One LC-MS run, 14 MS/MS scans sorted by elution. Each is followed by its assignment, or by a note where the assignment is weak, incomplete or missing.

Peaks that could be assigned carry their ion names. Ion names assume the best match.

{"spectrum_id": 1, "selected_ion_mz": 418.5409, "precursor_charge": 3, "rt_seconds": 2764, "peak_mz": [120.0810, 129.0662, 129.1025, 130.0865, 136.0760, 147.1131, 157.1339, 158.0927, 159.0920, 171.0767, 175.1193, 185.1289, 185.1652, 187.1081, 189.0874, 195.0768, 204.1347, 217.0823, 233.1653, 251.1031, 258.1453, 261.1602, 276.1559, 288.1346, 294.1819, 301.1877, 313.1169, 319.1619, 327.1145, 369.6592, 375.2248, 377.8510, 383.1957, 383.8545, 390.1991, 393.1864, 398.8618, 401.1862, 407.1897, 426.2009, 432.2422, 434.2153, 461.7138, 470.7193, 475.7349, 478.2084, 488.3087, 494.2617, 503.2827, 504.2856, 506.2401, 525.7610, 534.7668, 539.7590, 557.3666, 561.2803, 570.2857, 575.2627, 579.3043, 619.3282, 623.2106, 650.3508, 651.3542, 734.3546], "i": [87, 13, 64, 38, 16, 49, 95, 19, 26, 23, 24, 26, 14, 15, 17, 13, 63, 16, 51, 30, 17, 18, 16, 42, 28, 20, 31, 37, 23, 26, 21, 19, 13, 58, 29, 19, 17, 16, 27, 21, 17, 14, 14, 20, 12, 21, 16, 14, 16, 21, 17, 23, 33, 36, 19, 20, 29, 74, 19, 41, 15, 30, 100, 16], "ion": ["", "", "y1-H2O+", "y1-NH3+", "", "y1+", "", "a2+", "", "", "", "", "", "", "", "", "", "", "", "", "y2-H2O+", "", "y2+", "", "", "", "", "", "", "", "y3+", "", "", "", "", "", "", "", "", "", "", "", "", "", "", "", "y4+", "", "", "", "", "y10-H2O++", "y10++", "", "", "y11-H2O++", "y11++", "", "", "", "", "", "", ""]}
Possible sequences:
#1 NAGVEGSLIVEK, carrying a calcium ion in place of two protons (+37.947 Da) at an undetermined site, probability 0.90

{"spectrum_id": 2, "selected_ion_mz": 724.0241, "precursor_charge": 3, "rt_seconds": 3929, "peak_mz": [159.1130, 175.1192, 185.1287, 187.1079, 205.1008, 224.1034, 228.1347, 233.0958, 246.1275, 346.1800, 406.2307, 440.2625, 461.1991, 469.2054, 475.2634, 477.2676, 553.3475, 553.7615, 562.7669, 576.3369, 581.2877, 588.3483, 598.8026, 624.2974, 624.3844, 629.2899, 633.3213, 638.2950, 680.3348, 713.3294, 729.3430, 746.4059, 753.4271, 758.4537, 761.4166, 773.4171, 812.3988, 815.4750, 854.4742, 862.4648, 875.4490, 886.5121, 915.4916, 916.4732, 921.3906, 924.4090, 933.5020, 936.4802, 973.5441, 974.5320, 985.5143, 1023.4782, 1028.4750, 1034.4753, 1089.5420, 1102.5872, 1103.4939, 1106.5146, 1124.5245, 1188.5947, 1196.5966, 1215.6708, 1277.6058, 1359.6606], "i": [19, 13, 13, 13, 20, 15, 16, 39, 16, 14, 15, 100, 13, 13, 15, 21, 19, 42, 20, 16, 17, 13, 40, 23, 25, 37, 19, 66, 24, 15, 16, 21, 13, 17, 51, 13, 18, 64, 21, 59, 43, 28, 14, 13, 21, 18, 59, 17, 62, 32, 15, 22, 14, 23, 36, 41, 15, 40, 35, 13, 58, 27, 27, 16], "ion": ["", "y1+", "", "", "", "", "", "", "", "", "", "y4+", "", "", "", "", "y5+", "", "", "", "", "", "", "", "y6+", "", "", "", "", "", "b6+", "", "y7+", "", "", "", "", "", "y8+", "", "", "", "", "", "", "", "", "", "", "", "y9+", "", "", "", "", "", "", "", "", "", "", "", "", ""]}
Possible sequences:
#1 QLQEETPSDGVMTEALPPAR as its M+1 isotope, probability 0.90
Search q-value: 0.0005

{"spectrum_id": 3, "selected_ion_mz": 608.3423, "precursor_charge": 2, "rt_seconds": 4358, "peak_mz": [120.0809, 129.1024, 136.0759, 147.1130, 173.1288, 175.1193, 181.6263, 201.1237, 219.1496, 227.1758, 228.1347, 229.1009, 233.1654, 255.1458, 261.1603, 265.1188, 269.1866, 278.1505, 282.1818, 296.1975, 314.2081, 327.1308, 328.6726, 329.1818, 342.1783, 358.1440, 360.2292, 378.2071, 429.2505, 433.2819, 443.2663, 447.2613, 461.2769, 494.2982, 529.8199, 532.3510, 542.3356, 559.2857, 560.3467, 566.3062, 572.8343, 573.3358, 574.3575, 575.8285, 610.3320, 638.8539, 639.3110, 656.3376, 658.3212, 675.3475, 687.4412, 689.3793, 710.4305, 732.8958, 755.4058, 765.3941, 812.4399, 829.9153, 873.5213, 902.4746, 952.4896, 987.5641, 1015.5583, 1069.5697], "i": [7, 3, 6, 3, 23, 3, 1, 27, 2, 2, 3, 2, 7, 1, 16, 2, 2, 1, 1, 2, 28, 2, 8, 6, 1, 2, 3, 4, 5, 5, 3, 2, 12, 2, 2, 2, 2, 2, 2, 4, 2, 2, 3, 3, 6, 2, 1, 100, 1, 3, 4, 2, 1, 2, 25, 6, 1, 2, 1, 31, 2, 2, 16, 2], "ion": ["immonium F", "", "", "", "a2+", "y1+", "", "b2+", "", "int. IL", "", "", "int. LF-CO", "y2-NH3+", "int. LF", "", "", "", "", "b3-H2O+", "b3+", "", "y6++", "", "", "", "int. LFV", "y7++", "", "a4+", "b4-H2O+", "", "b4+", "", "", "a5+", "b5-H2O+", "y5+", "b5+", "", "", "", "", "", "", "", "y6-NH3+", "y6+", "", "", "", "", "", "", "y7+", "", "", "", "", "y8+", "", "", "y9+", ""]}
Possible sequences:
#1 SILFVPTS[Formyl]APR, probability 0.55
#2 SILFVPT[Formyl]SAPR, probability 0.30
Species: Cricetulus griseus

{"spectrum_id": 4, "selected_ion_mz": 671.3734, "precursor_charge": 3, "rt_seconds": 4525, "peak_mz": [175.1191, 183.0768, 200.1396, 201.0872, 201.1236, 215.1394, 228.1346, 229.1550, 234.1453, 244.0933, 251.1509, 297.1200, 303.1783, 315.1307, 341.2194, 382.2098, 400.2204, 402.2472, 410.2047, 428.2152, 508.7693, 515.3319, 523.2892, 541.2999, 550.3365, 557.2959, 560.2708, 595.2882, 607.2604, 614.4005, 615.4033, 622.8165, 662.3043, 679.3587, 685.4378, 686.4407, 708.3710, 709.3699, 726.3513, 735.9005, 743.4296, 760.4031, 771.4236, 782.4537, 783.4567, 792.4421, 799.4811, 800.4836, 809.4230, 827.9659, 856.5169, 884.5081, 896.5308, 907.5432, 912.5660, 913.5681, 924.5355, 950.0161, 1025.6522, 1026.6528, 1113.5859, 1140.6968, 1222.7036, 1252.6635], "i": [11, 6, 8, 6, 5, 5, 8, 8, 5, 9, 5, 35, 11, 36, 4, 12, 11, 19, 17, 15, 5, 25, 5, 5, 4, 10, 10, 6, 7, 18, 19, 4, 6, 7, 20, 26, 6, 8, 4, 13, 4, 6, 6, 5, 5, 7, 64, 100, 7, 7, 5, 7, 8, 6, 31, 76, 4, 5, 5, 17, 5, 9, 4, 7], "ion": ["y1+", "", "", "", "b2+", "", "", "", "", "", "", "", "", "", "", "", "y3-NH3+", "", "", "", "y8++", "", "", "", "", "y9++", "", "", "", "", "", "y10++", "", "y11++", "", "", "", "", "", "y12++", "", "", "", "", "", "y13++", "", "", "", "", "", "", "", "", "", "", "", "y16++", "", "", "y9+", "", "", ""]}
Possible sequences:
#1 LSS[Formyl]LIILMPHHVEPLER, probability 0.35

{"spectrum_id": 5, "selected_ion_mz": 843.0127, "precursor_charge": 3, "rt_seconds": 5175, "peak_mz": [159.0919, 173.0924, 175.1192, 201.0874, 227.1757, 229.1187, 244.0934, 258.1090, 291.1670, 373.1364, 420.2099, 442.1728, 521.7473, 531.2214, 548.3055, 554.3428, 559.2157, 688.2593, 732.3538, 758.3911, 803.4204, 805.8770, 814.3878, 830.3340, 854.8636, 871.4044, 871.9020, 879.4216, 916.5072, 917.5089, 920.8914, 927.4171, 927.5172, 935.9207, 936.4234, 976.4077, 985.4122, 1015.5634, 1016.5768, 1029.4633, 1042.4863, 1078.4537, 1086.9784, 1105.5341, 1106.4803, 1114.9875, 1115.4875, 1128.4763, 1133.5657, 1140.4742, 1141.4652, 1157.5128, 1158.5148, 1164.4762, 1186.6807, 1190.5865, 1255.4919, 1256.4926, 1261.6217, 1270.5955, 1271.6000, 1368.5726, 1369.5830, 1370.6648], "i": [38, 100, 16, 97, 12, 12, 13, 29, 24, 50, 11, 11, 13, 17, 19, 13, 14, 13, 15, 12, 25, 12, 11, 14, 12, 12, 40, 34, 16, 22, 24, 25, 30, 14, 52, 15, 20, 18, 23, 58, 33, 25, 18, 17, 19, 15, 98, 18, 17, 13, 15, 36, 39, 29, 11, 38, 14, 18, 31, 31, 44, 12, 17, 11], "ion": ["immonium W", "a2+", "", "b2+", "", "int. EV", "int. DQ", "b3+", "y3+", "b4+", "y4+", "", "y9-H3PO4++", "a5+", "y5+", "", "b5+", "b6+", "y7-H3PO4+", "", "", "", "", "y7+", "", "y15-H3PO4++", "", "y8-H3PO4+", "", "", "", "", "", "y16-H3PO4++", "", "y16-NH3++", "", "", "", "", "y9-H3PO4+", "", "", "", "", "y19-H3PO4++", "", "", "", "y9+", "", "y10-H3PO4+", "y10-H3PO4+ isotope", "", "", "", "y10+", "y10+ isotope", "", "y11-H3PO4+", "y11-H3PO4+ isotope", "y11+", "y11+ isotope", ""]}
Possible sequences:
#1 AEGDWEDQEVLDYFS[Phospho]DKESGK, probability 0.98
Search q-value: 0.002

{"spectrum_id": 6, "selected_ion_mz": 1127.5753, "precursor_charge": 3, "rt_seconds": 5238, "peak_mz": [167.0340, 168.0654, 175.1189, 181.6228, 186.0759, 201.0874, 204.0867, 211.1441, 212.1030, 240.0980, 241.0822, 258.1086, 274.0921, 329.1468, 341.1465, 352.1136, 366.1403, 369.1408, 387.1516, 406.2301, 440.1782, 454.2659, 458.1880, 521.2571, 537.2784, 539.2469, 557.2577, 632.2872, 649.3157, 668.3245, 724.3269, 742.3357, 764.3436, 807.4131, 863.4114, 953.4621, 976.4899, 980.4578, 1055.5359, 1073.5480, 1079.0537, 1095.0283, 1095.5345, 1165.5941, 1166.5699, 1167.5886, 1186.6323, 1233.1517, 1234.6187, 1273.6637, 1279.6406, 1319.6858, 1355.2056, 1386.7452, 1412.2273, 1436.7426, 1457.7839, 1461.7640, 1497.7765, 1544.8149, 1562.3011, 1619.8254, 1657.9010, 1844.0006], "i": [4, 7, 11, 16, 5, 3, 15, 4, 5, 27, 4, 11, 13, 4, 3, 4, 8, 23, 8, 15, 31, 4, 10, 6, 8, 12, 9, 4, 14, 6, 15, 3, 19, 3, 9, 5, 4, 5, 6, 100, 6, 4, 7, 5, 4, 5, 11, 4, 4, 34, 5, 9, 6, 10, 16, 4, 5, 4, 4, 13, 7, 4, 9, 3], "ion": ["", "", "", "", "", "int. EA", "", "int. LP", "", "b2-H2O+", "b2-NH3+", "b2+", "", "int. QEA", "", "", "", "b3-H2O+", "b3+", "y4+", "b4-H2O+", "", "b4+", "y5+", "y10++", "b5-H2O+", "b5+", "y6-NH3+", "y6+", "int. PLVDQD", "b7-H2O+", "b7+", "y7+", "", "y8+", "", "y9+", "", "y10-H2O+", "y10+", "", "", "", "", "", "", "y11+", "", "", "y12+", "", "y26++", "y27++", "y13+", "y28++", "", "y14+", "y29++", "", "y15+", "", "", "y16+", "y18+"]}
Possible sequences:
#1 EQEAVNASSIQQGGHSVISAISLPLVDQDGTTK as its M+1 isotope, probability 0.99
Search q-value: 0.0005

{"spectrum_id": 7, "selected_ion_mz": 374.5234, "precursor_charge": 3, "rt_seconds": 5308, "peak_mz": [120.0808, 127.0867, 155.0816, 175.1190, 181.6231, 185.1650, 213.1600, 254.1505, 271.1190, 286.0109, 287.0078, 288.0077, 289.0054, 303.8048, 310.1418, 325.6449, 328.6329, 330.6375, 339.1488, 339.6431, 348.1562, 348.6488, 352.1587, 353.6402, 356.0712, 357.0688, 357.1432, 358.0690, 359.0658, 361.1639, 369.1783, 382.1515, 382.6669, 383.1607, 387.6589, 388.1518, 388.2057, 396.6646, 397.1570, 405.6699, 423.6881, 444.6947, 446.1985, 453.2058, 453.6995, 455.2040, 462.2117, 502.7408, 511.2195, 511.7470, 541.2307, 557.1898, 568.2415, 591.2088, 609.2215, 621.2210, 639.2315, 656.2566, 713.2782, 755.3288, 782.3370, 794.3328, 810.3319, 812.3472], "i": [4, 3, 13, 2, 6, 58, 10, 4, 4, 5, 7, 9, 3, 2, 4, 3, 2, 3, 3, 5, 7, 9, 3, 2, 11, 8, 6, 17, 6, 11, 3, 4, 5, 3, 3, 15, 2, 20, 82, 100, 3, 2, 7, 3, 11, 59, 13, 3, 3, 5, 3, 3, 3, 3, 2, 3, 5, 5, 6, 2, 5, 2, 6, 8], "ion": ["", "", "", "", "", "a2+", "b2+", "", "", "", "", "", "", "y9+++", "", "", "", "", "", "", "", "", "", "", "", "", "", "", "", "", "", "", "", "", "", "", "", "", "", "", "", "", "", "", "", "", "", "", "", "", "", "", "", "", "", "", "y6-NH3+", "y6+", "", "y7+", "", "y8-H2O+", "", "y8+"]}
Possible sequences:
#1 VLPGVDALSNV and a calcium ion in place of two protons (+37.947 Da), position not fixed by the fragments, probability 0.40

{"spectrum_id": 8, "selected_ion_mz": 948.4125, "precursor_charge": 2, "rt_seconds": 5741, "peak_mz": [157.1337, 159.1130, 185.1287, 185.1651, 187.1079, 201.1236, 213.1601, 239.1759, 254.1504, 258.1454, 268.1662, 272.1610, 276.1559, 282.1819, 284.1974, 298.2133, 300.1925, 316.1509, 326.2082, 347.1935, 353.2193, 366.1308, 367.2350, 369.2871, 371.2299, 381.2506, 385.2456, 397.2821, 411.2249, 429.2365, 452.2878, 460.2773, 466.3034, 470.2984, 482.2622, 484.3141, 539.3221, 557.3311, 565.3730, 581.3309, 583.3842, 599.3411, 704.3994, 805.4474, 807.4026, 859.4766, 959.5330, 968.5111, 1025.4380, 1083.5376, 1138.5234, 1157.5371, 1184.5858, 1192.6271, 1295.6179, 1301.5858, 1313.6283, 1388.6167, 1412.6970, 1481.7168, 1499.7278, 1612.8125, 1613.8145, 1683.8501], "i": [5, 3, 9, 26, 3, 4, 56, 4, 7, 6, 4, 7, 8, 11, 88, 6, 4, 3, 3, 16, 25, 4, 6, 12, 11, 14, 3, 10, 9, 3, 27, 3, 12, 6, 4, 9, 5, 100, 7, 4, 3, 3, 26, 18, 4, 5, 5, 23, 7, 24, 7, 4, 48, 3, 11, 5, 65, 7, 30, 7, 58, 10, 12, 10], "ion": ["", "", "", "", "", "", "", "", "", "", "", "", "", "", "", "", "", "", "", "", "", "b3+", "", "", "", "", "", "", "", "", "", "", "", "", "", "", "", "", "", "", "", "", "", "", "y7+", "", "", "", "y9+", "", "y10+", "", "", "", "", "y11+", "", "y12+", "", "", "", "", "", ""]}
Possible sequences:
#1 SYDAASYLCDAAFDEVR, probability 0.65

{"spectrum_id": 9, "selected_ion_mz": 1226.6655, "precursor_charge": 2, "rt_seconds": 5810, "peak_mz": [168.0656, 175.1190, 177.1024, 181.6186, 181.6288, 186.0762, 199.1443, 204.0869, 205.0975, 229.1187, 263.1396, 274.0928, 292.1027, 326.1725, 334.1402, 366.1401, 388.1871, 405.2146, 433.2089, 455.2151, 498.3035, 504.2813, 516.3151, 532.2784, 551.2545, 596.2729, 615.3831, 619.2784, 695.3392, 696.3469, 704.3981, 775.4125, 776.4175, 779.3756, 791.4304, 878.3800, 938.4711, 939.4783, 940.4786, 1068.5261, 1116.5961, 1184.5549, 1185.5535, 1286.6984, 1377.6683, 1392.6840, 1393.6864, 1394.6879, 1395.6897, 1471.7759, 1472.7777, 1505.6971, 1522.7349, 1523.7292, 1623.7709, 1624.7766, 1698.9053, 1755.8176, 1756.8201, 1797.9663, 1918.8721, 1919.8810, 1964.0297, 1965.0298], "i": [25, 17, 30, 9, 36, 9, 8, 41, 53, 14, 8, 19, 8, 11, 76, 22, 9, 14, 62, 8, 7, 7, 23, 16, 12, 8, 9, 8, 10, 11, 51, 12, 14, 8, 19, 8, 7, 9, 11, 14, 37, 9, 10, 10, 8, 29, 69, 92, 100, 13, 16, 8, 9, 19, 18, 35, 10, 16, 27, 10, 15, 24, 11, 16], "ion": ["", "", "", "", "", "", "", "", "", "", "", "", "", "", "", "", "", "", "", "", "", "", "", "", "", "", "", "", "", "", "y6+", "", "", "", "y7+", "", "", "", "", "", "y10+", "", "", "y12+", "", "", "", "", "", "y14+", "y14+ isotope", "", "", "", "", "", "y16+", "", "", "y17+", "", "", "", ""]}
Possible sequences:
#1 LAADPSVVNLGQGLPDISPPTYVK as its M+1 isotope, probability 0.90
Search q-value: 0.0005

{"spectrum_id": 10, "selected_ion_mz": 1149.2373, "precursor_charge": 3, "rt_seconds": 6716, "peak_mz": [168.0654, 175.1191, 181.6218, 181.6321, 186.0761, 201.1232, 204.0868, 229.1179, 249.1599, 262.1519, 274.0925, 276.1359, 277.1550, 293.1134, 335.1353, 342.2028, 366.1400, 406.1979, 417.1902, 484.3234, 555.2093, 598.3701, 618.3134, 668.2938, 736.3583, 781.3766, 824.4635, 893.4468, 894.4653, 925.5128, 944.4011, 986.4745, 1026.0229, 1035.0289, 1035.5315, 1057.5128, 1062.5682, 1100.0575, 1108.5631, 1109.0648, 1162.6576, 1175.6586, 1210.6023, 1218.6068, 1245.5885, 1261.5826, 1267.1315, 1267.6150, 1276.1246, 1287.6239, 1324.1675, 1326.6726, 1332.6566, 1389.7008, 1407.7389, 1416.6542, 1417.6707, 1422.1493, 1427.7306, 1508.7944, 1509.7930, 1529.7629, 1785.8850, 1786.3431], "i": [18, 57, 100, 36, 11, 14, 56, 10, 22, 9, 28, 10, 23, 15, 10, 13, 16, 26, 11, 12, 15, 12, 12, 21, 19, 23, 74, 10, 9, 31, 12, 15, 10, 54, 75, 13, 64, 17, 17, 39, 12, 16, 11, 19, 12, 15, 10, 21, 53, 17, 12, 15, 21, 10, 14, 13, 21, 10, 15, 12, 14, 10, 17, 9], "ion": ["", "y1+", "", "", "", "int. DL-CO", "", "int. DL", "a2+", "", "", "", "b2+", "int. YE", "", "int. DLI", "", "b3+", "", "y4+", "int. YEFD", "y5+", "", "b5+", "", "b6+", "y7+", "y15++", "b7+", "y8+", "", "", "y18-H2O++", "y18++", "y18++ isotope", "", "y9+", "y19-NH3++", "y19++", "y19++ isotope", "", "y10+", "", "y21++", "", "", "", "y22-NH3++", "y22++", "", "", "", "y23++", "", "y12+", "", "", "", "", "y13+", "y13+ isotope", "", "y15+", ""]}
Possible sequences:
#1 LYEFDLIN[Deamidated]GYFPSVNYTTMIHTPENPVIR as its M+1 isotope, probability 0.90

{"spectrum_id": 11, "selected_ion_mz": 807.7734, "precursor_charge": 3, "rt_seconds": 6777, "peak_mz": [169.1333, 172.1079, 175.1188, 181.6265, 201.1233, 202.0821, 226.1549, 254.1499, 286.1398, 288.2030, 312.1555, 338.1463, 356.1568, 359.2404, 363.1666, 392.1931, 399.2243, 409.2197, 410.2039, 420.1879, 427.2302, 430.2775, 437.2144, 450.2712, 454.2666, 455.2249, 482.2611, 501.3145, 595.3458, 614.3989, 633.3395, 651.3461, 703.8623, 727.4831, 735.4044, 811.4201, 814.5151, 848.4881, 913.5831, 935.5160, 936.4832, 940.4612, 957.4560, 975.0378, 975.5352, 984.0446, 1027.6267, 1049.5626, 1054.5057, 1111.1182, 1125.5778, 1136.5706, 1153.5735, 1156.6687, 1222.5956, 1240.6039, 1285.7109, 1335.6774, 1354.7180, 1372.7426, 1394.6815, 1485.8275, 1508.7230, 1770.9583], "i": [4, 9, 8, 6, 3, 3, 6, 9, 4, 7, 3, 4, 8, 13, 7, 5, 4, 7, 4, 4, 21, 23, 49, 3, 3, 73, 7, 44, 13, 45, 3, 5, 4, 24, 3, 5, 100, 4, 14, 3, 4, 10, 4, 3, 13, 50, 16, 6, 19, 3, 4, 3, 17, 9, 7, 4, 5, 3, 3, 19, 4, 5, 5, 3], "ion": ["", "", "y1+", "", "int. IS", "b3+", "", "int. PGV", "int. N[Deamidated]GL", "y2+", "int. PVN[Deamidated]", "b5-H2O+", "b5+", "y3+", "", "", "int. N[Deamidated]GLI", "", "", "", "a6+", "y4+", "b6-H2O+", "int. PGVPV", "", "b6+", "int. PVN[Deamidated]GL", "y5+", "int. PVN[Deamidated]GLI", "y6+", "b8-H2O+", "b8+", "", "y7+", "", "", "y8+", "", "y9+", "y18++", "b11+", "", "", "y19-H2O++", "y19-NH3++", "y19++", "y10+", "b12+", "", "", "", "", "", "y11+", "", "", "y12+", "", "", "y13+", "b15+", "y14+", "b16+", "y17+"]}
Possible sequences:
#1 GGSPGVPVN[Deamidated]GLISEENVSLLAAALR, probability 0.95
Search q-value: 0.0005; Species: Cricetulus griseus

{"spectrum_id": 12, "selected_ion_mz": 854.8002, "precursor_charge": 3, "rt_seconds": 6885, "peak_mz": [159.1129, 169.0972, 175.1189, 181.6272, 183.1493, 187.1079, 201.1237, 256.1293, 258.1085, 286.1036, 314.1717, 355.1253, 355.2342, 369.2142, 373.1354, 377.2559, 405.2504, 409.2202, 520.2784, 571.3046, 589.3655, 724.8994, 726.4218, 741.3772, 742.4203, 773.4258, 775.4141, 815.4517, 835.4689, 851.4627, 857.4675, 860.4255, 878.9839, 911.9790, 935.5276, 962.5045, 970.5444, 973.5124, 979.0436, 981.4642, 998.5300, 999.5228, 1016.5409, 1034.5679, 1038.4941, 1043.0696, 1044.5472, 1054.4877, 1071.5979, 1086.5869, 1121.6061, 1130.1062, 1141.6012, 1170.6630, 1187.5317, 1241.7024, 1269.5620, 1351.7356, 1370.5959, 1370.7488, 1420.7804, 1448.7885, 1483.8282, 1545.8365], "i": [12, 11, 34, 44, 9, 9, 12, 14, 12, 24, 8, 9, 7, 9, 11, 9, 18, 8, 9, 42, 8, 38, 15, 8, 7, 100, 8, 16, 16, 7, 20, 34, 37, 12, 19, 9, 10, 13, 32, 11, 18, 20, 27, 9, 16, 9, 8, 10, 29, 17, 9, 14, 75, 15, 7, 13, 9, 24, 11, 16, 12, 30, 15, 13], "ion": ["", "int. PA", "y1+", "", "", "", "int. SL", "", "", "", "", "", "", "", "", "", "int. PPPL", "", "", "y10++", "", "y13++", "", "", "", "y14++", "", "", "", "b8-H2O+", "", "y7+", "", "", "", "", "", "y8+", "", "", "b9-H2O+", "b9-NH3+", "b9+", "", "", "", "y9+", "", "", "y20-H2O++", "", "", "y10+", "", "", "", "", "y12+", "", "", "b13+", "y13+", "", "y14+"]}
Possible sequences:
#1 QKDPSLLSFPPPLPALGELWEAR as its M+1 isotope, probability 0.90
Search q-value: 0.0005; Species: Cricetulus griseus

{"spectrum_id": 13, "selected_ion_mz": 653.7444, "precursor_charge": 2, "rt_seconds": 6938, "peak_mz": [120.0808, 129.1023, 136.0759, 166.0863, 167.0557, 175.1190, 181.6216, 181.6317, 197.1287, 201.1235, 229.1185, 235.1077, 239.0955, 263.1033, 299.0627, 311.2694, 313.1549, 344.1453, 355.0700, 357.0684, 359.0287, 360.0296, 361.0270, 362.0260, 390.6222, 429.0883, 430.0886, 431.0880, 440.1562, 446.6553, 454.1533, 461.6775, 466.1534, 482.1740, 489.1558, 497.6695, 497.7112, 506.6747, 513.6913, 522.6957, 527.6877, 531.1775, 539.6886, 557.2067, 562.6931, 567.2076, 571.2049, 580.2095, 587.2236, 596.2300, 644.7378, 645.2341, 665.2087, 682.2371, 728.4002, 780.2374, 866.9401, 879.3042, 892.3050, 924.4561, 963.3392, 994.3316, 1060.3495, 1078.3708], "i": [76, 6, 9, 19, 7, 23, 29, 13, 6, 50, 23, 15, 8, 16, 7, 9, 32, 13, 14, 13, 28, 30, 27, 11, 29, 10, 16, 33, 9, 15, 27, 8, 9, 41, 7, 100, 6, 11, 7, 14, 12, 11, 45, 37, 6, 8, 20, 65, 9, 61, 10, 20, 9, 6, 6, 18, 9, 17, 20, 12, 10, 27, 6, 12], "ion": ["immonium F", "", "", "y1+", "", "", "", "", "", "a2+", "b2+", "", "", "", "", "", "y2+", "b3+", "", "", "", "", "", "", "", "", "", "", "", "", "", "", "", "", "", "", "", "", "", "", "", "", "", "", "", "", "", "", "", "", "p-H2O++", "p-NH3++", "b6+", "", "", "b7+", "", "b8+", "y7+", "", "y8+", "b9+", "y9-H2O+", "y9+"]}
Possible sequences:
#1 DLDAPDDVDFF + a calcium ion in place of two protons (+37.947 Da) (site open), probability 0.90

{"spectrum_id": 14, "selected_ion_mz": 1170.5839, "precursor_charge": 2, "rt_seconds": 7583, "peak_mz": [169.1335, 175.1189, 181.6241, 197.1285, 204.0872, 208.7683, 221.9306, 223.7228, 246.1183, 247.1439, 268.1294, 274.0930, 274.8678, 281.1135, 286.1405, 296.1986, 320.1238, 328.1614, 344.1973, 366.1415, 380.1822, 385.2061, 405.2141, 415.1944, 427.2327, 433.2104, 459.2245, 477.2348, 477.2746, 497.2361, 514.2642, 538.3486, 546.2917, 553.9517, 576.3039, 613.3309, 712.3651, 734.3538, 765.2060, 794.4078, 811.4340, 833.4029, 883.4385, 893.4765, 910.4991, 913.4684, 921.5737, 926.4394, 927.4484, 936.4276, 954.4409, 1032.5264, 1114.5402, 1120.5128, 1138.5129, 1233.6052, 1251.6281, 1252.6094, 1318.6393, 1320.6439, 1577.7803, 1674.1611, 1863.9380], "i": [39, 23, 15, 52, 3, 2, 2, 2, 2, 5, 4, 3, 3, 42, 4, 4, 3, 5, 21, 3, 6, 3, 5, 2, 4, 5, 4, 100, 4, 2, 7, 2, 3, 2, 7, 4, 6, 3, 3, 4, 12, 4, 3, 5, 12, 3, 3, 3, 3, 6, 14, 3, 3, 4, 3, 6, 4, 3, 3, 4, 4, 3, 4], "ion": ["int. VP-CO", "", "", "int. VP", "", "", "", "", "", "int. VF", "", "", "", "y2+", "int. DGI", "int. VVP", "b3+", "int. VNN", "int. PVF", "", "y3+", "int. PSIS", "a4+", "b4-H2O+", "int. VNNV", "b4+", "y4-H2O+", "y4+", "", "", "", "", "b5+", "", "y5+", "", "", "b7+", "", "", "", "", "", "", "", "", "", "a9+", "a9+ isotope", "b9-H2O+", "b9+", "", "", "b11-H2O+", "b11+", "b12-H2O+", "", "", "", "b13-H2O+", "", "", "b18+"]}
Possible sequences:
#1 FDGILGMGYPSISVNNVVPVFD, probability 0.99
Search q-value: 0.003; Species: Cricetulus griseus

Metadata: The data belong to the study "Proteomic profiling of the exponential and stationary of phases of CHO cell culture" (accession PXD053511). The sample comes from Cricetulus griseus. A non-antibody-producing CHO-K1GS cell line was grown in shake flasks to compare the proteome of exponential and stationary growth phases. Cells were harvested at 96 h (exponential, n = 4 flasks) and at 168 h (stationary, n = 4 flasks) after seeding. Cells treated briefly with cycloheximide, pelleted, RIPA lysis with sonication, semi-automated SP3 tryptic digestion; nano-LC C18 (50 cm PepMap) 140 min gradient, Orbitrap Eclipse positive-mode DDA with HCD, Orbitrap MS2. The sample: strain: CHO-K1GS (non-antibody producing); material: cell pellet; medium: CD FortiCHO with 4 mM L-glutamine; treatment: cycloheximide before harvest; dose: 100 µg/ml for 5 min; time: 96 h (exponential phase). Digest: trypsin. Fragment spectra were generated by HCD and measured on Orbitrap Eclipse.